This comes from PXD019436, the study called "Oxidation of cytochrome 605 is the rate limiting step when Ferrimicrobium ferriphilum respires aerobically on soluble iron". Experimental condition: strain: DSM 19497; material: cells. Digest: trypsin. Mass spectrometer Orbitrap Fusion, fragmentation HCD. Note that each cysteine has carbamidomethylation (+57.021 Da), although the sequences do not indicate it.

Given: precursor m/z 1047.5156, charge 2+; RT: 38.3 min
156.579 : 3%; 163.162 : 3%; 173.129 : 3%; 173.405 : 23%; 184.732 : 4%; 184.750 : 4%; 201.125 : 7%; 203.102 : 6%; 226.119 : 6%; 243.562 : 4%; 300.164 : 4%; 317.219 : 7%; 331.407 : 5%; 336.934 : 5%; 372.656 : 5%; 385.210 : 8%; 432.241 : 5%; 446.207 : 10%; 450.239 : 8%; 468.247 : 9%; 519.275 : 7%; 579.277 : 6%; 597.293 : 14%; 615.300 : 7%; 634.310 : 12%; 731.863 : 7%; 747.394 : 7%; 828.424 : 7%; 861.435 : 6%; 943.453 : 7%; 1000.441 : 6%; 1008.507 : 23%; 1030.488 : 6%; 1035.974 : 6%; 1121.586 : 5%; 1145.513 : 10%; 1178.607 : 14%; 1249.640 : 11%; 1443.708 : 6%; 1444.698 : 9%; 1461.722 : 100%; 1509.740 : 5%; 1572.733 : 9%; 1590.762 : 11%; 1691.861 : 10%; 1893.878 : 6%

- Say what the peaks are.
  y3+ (317.219), y4+ (432.241), y5+ (519.275), y6+ (634.310), y7+ (747.394), y8+ (861.435), y9+ (1008.507), y10+ (1121.586), y11+ (1178.607), y12+ (1249.640), y14+ (1461.722), y15+ (1590.762), y18+ (1893.878), b2+ (201.125), y14-NH3+ (1444.698), y15-H2O+ (1572.733), b4-H2O+ (385.210), b6-H2O+ (615.300), b14-NH3+ (1443.708), a2+ (173.129), int(TT) (203.102)

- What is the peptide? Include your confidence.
  SLTTTEPDAGIFNIDSN[Deamidated]GLK (confidence 0.98)

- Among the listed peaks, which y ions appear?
  y3, y4, y5, y6, y7, y8, y9, y10, y11, y12, y14, y15 and y18.

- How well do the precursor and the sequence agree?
  Error +0.1 ppm vs. calculated m/z 1047.5155.

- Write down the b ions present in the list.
  b2.

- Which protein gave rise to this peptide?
  Type I restriction enzyme EcoKI subunit R (FEAC_19760, A0A0D8FT05), residues 1186 to 1205.